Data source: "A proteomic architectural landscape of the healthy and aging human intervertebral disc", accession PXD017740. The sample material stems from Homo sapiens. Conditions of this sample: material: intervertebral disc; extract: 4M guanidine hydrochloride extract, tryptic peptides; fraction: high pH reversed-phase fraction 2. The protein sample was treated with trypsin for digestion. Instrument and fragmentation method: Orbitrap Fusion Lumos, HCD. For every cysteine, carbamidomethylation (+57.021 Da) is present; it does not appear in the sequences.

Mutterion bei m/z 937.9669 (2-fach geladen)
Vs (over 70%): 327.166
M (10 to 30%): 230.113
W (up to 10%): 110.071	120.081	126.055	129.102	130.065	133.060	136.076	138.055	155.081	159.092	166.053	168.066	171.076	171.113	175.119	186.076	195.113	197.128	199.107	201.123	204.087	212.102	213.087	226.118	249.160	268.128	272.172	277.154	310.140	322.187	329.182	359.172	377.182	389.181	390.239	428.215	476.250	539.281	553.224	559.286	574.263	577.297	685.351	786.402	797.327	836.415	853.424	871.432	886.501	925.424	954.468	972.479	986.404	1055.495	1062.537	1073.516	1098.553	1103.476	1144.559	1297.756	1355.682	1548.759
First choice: FTQVTPTSLSAQWTPPN
Certainty: confident
Monoisotopic mass: 1873.9210 Da | Matched intensity: 62% | Organism: Homo sapiens
Ions assigned:
- 133.060: y_1
- 230.113: y_2
- 327.166: y_3
- 428.215: y_4
- 377.182: b_3
- 476.250: b_4
- 577.297: b_5
- 1062.537: b_10
- 1548.759: b_14
- 212.102: y_2-H2O
- 213.087: y_2-NH3
- 310.140: y_3-NH3
- 359.172: b_3-H2O
- 559.286: b_5-H2O
- 171.113: int. TP-CO
- 195.113: int. PP
- 199.107: int. TP
- 201.123: int. VT
- 329.182: int. TQV
- 120.081: immonium F
- 159.092: immonium W